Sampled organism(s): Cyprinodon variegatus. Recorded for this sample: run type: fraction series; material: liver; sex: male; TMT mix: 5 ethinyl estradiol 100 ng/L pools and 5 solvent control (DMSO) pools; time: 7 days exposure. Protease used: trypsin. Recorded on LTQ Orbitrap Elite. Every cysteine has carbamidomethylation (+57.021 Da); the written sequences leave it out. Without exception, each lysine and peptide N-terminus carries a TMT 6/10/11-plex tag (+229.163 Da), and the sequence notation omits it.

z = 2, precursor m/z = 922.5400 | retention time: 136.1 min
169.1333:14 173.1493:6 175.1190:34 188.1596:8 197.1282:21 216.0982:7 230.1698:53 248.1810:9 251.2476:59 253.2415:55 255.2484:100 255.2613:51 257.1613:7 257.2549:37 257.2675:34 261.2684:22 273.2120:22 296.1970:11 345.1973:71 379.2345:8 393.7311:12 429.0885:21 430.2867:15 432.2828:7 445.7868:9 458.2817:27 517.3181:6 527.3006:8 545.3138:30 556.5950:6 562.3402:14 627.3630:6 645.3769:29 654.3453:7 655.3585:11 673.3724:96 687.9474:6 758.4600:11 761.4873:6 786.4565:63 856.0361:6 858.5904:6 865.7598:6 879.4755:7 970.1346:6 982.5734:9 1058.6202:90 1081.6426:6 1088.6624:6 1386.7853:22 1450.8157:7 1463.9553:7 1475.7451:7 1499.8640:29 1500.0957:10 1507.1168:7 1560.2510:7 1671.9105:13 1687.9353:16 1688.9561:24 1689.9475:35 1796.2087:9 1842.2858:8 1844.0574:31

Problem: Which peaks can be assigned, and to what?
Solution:
- 175.12: y(1)
- 1058.62: y(10)
- 1386.79: y(13)
- 345.20: b(1)
- 458.28: b(2)
- 545.31: b(3)
- 673.37: b(4)
- 786.46: b(5)
- 982.57: b(7)
- 1081.64: b(8)
- 257.16: y(2)-NH3
- 527.30: b(3)-H2O
- 655.36: b(4)-H2O
- 430.29: a(2)
- 517.32: a(3)
- 645.38: a(4)
- 758.46: a(5)
- 296.20: int PVV
- 230.17: whole tag

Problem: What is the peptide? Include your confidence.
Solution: DLSQLPVVTSSTIVR
Confidence in the match: confident, 99%

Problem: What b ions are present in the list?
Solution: b1, b2, b3, b4, b5, b7 and b8.